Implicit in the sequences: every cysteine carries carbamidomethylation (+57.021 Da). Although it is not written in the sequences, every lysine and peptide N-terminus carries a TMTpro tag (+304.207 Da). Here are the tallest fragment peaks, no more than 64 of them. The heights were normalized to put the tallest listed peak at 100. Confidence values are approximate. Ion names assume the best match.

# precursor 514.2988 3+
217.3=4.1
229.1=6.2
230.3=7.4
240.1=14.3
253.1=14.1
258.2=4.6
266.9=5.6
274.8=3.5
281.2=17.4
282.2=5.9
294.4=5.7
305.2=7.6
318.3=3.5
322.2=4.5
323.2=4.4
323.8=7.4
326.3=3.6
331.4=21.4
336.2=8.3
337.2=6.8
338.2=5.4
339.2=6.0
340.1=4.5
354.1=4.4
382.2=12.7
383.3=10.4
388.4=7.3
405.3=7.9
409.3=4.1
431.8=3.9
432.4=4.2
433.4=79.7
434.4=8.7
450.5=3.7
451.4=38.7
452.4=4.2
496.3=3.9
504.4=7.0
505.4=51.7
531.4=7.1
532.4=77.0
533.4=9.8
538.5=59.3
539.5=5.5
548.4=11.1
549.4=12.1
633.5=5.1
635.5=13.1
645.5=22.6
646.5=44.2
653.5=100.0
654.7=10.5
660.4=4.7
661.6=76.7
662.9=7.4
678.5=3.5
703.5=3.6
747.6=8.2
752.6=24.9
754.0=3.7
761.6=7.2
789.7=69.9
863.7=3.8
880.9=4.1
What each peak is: b3++ (331.4), b1 (433.4), y1 (451.4), y1 13C (452.4), y6++ (505.4), b2 (532.4), b2 13C (533.4), y2 (538.5), y2 13C (539.5), a3 (633.5), y3-H2O (635.5), y3 (653.5), b3 (661.6), y4 (752.6)
Candidate: QVEQVDSK (0.99)
Formula: C54[13C]14H115N13[15N]4O22
Precursor error: -0.5 ppm
Matched intensity: 56%
Bonds covered: 7 of 7
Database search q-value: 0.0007
Protein: ATP-dependent DNA helicase Q1 (Recql, Q9Z129)
Protein positions: 607-614
Protein's organism: Mus musculus
Neutral mass: 1539.875 Da
Order not shown by the fragments: none

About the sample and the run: The sample analysed here came from Mus musculus. The study compares seven quantitative proteomics strategies (label-free DDA, BoxCar, DIA, and several TMTpro methods including MS2, SPS-MS3, real-time search and complementary ion quantification) on cerebellum from wild type and Fmr1 knockout mice, a model of Fragile X Syndrome. Four biological replicates per genotype, each pooled from three mice, were prepared. In TMT runs all samples of both genotypes are multiplexed in one run. Sample details: material: cerebellum; tmt mix: wild type and Fmr1 knockout. Protein digestion was performed with trypsin. Fragmentation was carried out by HCD, with Orbitrap Eclipse as the instrument. Fragments were measured at unit resolution, so match them within 0.5 m/z.